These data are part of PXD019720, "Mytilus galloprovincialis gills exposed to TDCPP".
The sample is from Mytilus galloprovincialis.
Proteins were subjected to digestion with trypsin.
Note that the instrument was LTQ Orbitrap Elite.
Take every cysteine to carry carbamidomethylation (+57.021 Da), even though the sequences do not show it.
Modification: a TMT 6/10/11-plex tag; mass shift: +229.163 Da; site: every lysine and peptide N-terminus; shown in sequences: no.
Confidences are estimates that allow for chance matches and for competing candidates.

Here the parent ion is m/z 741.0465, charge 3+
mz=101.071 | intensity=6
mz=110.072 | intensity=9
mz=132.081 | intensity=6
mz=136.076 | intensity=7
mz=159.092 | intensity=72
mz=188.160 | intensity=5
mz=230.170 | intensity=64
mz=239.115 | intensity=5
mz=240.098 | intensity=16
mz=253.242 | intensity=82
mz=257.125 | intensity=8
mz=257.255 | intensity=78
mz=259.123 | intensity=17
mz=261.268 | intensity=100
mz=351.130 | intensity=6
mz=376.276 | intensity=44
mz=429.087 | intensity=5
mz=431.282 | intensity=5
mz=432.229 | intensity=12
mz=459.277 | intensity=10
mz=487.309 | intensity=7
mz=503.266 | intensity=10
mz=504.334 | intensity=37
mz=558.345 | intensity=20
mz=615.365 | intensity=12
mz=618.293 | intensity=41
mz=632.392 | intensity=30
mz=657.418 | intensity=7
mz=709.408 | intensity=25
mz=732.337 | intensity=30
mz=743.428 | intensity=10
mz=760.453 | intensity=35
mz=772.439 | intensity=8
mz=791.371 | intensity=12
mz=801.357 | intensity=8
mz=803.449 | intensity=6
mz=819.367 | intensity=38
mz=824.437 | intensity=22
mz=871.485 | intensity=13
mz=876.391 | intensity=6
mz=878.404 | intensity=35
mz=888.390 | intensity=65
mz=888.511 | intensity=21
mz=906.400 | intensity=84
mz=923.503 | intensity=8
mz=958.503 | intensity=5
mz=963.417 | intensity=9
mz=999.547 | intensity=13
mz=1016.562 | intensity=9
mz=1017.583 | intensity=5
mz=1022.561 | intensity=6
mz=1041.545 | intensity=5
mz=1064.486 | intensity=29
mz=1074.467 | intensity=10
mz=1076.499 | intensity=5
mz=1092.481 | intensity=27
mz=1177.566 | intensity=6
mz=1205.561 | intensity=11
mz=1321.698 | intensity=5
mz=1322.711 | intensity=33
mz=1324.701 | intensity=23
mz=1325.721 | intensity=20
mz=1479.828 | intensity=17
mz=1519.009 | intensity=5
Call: SDADNSSWLQQQQQK
Reliability: confident, 99%
Elemental formula: C88[13C]8H151N25[15N]2O33
Calculated monoisotopic mass: 2220.1177 Da
Matched intensity: 57%
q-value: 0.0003
From protein: Tensin (MGAL_10B015864, A0A8B6H8R7)
Residues: 702-716
Protein's organism: Mytilus galloprovincialis
Peak annotations:
mz=101.071 | intensity=6 | ion=imm Q
mz=110.072 | intensity=9 | ion=unassigned
mz=132.081 | intensity=6 | ion=unassigned
mz=136.076 | intensity=7 | ion=unassigned
mz=159.092 | intensity=72 | ion=imm W
mz=188.160 | intensity=5 | ion=unassigned
mz=230.170 | intensity=64 | ion=cleaved tag
mz=239.115 | intensity=5 | ion=unassigned
mz=240.098 | intensity=16 | ion=unassigned
mz=253.242 | intensity=82 | ion=unassigned
mz=257.125 | intensity=8 | ion=internal QQ
mz=257.255 | intensity=78 | ion=unassigned
mz=259.123 | intensity=17 | ion=unassigned
mz=261.268 | intensity=100 | ion=unassigned
mz=351.130 | intensity=6 | ion=unassigned
mz=376.276 | intensity=44 | ion=y(1)
mz=429.087 | intensity=5 | ion=unassigned
mz=431.282 | intensity=5 | ion=unassigned
mz=432.229 | intensity=12 | ion=b(2)
mz=459.277 | intensity=10 | ion=unassigned
mz=487.309 | intensity=7 | ion=y(2)-17
mz=503.266 | intensity=10 | ion=b(3)
mz=504.334 | intensity=37 | ion=y(2)
mz=558.345 | intensity=20 | ion=unassigned
mz=615.365 | intensity=12 | ion=y(3)-17
mz=618.293 | intensity=41 | ion=b(4)
mz=632.392 | intensity=30 | ion=y(3)
mz=657.418 | intensity=7 | ion=unassigned
mz=709.408 | intensity=25 | ion=unassigned
mz=732.337 | intensity=30 | ion=b(5)
mz=743.428 | intensity=10 | ion=y(4)-17
mz=760.453 | intensity=35 | ion=y(4)
mz=772.439 | intensity=8 | ion=unassigned
mz=791.371 | intensity=12 | ion=a(6)
mz=801.357 | intensity=8 | ion=b(6)-18
mz=803.449 | intensity=6 | ion=unassigned
mz=819.367 | intensity=38 | ion=b(6)
mz=824.437 | intensity=22 | ion=unassigned
mz=871.485 | intensity=13 | ion=y(5)-17
mz=876.391 | intensity=6 | ion=unassigned
mz=878.404 | intensity=35 | ion=a(7)
mz=888.390 | intensity=65 | ion=b(7)-18
mz=888.511 | intensity=21 | ion=y(5)
mz=906.400 | intensity=84 | ion=b(7)
mz=923.503 | intensity=8 | ion=unassigned
mz=958.503 | intensity=5 | ion=unassigned
mz=963.417 | intensity=9 | ion=unassigned
mz=999.547 | intensity=13 | ion=y(6)-17
mz=1016.562 | intensity=9 | ion=y(6)
mz=1017.583 | intensity=5 | ion=unassigned
mz=1022.561 | intensity=6 | ion=unassigned
mz=1041.545 | intensity=5 | ion=unassigned
mz=1064.486 | intensity=29 | ion=a(8)
mz=1074.467 | intensity=10 | ion=b(8)-18
mz=1076.499 | intensity=5 | ion=unassigned
mz=1092.481 | intensity=27 | ion=b(8)
mz=1177.566 | intensity=6 | ion=a(9)
mz=1205.561 | intensity=11 | ion=b(9)
mz=1321.698 | intensity=5 | ion=unassigned
mz=1322.711 | intensity=33 | ion=unassigned
mz=1324.701 | intensity=23 | ion=unassigned
mz=1325.721 | intensity=20 | ion=unassigned
mz=1479.828 | intensity=17 | ion=unassigned
mz=1519.009 | intensity=5 | ion=unassigned